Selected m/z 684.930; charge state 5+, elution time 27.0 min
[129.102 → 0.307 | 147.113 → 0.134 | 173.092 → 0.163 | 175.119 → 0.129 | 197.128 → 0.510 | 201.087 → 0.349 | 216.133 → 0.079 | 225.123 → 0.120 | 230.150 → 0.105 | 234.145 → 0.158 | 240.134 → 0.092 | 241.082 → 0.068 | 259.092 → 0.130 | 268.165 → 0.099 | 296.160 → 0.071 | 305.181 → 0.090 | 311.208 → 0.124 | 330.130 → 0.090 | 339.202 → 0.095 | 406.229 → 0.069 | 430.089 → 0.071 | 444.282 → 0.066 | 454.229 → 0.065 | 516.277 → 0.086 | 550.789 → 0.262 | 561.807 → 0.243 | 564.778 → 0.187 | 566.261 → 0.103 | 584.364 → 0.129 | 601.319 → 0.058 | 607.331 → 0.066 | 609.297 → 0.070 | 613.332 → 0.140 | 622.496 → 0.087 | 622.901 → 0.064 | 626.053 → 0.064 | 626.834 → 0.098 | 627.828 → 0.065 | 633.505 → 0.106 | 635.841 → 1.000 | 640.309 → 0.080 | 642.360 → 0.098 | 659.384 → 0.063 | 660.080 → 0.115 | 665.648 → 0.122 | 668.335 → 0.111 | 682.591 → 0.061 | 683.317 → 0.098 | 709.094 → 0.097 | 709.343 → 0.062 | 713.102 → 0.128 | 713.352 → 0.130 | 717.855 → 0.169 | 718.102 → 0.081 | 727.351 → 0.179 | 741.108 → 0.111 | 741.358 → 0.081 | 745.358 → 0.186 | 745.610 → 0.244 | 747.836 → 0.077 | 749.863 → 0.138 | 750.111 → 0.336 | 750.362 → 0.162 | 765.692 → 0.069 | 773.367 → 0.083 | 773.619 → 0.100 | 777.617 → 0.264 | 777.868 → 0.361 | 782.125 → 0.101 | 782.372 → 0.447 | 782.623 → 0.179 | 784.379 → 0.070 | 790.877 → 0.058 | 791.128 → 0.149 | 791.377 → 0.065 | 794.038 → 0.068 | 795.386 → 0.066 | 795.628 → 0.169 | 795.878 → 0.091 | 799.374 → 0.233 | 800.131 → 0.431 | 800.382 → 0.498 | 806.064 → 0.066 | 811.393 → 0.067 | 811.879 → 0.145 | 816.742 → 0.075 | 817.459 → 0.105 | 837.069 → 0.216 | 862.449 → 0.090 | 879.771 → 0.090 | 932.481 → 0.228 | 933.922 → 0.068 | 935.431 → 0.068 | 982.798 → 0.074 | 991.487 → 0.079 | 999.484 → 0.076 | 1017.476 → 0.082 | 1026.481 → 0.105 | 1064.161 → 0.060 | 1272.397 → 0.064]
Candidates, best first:
* [Gln->pyro-Glu]-QLAEEETKITDKGKEDKENRDQSAQC[Carbamidomethyl]TASK, probability 0.99
Formula: C138H230N42O57S; Theoretical neutral mass: 3419.6111 Da; Explained intensity: 24%; Bond coverage: 19 of 29; Source protein: E3 ubiquitin-protein ligase HUWE1 (HUWE1, Q7Z6Z7); Location: 2696-2725; Precursor neutral mass: 3419.614 Da
Assigned peaks:
| m/z | ion |
|---|---|
| 129.102 | y1-H2O |
| 147.113 | y1 |
| 197.128 | a2 |
| 216.133 | y2-H2O |
| 225.123 | b2 |
| 234.145 | y2 |
| 268.165 | a3 |
| 296.160 | b3 |
| 305.181 | y3 |
| 330.130 | internal AEE |
| 406.229 | y4 |
| 444.282 | internal TKIT |
| 566.261 | y5 |
| 665.648 | y17^3 |
| 683.317 | y12^2 |
| 727.351 | y19^3 |
| 747.836 | y13^2 |
| 765.692 | y20^3 |
| 799.374 | y21^3 |
| 811.879 | y14^2 |
| 837.069 | y22^3 |
| 879.771 | y23^3 |
| 933.922 | y16^2 |
| 999.484 | y26^3 |
| 1017.476 | y18-H2O^2 |
| 1026.481 | y18^2 |

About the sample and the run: The biological source of the sample is Homo sapiens. Experimental condition: clinical group: histologically normal; time: fetal; material: ovary; extract: basic reversed-phase peptide fractionation; method: basic reversed-phase fractionation, LTQ Orbitrap Elite; fraction: 08. For digestion, trypsin was used. Fragmentation was carried out by HCD.